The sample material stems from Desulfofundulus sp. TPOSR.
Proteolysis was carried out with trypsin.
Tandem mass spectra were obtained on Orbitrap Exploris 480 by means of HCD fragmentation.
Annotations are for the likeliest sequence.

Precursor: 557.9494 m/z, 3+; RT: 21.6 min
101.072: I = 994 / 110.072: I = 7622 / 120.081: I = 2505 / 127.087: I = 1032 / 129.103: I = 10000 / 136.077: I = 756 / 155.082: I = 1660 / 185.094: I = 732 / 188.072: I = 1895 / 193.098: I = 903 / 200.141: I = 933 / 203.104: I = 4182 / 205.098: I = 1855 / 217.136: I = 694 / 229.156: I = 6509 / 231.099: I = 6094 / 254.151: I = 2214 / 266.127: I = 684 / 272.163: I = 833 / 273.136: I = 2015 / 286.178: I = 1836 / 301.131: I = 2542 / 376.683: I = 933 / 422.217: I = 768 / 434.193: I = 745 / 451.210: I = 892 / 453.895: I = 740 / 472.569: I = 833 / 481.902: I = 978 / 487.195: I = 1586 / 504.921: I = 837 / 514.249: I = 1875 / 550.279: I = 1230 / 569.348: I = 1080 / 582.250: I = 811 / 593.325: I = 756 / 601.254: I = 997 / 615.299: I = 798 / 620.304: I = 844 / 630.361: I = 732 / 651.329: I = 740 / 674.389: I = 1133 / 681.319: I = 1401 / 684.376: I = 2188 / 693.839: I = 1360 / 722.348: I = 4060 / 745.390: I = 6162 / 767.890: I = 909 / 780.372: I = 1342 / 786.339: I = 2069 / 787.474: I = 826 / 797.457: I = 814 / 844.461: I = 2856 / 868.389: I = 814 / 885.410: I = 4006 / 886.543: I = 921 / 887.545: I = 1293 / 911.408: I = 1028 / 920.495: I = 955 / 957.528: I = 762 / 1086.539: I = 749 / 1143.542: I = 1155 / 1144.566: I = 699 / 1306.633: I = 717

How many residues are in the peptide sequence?
Residues: 14.

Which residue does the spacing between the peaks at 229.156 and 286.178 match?
They sit 57.022 apart, and that matches glycine (G) (residue mass 57.021).

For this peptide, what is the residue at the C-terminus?
L/I (leucine or isoleucine).

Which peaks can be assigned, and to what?
y2 +PL (229.16) | y3 +G (286.18) | y8 (920.50) | y10++ +HK (593.33) | y13++ +YGE (767.89) | b2 +HY (301.13) | b4 +GE (487.20) | b6++ +HK (376.68) | b7++ +D (434.19) | b10++ +KPF (620.30) | b11++ +F (693.84) | b12++ +G (722.35) | a2 (273.14) | imm H (110.07) | imm F (120.08) | imm Y (136.08)

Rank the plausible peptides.
HYGEHKDKPFFGPL, 99%

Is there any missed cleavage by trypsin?
Missed cleavage count: 1; located after K6.

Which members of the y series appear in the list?
y2, y3, y8, y10 and y13.

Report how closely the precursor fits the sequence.
The mass error is +3.5 ppm, as the calculated m/z is 557.9475.